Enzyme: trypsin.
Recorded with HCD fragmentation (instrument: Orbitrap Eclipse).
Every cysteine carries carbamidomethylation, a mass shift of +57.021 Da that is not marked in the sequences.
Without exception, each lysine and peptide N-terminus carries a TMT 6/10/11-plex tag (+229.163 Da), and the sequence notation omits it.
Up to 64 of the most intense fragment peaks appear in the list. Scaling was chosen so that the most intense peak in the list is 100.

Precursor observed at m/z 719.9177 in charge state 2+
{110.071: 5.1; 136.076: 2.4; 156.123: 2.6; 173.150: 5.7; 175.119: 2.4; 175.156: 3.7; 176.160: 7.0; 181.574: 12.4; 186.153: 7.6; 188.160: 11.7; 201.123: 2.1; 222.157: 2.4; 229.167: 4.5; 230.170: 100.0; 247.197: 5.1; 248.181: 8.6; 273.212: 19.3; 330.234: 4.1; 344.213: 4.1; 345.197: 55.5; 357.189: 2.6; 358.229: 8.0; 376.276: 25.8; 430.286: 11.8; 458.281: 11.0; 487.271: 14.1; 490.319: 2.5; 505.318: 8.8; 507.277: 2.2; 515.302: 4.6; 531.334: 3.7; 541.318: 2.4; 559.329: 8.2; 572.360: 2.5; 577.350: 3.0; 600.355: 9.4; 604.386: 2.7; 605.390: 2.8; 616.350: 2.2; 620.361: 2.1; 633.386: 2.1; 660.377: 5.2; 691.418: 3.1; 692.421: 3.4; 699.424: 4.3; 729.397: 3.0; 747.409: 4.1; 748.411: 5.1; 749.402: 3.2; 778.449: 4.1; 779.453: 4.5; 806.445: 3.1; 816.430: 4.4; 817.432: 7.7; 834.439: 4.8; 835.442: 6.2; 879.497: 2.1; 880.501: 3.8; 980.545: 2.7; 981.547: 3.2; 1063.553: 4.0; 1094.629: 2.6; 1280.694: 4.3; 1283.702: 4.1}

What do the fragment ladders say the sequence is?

The uncharged mass of the precursor at m/z 719.9177 (2+) is 1437.821 Da.

y series read C-terminus first; origin at water plus a proton (19.018):
y1 376.276: +357.258 = K(+229.16)
y2 490.319: +114.043 = N
y3 577.350: +87.031 = S
The last y ion falls 861.48 short of MH+, which corresponds to a stretch of undetermined residues

b series read N-terminus first; origin at a proton (1.007):
b1 358.229: +357.222 = Q with the terminal +229.16
b2 487.271: +129.042 = E
b3 600.355: +113.084 = L/I
b4 699.424: +99.069 = V
b? 1063.553: +364.129 = a stretch of undetermined residues
Whole peptide (MH+, less water) minus the last b ion: 357.26 = K(+229.16)

Joining the ladders at b 699.424 and y 577.350: 163.06 = Y

Peptide match QELVYSNK; calc. mass 1437.823 Da. These steps cannot tell L from I.

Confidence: strong, 95%
Labelled peaks:
376.276,y1
490.319,y2
577.350,y3
358.229,b1
487.271,b2
600.355,b3
699.424,b4
1063.553,b7
330.234,a1
572.360,a3
136.076,Imm-Y
230.170,whole tag
Looks chimeric with: DLTTSSVEK, charge 2, m/z 719.41; its peaks: b2 458.281, y2 505.318, b3 559.329, y3 604.386, b4 660.377, y4 691.418, b5 747.409, y5 778.449, b6 834.439, y6 879.497, y7 980.545